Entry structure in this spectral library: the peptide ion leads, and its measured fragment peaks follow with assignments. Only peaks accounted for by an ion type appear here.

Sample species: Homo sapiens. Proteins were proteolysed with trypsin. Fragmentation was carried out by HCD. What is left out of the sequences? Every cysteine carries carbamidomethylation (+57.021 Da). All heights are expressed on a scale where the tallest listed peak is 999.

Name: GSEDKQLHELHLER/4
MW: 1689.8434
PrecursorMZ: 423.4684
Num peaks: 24
101.07 132 Imm-Q
102.06 258 Imm-E
110.07 999 Imm-H
117.07 192 a2
127.05 71 b2-H2O
145.06 142 b2
158.09 68 y1-NH3
175.12 469 y1
277.66 237 y4 2+
304.16 195 y2
334.19 74 y5 2+
362.18 131 int(LHE-H2O)
380.19 93 int(LHE)
389.71 87 y6-H2O 2+
417.25 446 y3
467.25 338 y7 2+
473.26 80 y11 3+
523.79 88 y8 2+
554.31 359 y4
578.82 72 y9-H2O 2+
579.31 144 y9-NH3 2+
667.39 307 y5
796.43 268 y6
933.49 71 y7
Match probability: 99%

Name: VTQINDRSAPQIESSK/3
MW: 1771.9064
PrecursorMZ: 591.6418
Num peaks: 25
101.07 405 Imm-Q
102.05 181 Imm-E
129.10 614 y1-H2O
130.09 98 y1-NH3
147.11 596 y1
173.13 999 a2
183.11 222 b2-H2O
201.12 659 b2
217.08 171 int(ES)
226.12 160 int(PQ)
230.11 389 int(TQ)
234.14 257 y2
311.17 246 b3-H2O
321.18 407 y3
329.18 113 b3
450.22 282 y4
542.80 179 y10-H2O 2+
563.31 117 y5
666.34 183 y12 2+
691.36 114 y6
722.88 315 y13 2+
786.90 590 y14 2+
788.42 405 y7
810.41 278 b7-NH3
837.43 661 y15 2+
Match probability: 99%

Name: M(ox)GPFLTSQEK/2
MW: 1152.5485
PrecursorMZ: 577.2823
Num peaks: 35
120.08 101 Imm-F
129.10 298 y1-H2O
130.09 171 y1-NH3
141.07 137 b2-CH4SO
147.11 292 y1
155.08 78 int(GP)
177.07 481 a2
205.06 453 b2
215.14 66 int(LT)
217.13 395 int(PF-CO)
238.12 105 b3-CH4SO
245.13 259 int(PF)
258.15 154 y2-H2O
276.16 181 y2
302.12 127 b3
302.15 79 int(GPF)
358.21 72 int(PFL)
385.19 67 b4-CH4SO
386.21 86 y3-H2O
387.19 105 y3-NH3
404.22 79 y3
421.19 208 a4
446.19 53 int(TSQE)
449.19 75 b4
491.25 412 y4
498.27 124 b5-CH4SO
534.28 69 a5
545.29 53 parent-CH4SO 2+
562.27 68 b5
574.28 54 y5-H2O
592.30 999 y5
705.38 754 y6
852.45 433 y7
949.50 546 y8
1006.52 333 y9
Match probability: 99%

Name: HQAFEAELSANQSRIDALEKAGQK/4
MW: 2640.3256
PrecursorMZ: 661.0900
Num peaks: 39
101.07 153 Imm-Q
102.06 349 Imm-E
110.07 433 Imm-H
120.08 348 Imm-F
129.07 111 int(AG)
129.10 999 y1-H2O
130.09 96 y1-NH3
147.11 176 y1
173.13 96 int(LS-CO)
183.11 79 int(LS-H2O)
186.09 71 int(AN)
201.09 116 int(EA)
201.12 104 int(LS)
219.11 98 int(AF)
249.10 83 b2-NH3
258.14 106 y2-NH3
266.12 231 b2
319.15 66 b3-H2O
332.19 157 y3
337.16 99 b3
403.23 179 y4
484.23 136 b4
531.32 96 y5
613.27 306 b5
658.37 77 y12 2+
684.31 338 b6
722.40 68 y13 2+
779.42 212 y14 2+
785.38 112 b14 2+
806.42 58 y15-NH3 2+
813.35 546 b7
814.94 201 y15 2+
844.49 69 y8
849.45 77 y16-H2O 2+
849.95 131 y16-NH3 2+
858.45 463 y16 2+
906.48 59 y17-NH3 2+
914.99 140 y17 2+
979.52 59 y18 2+
Match probability: 99%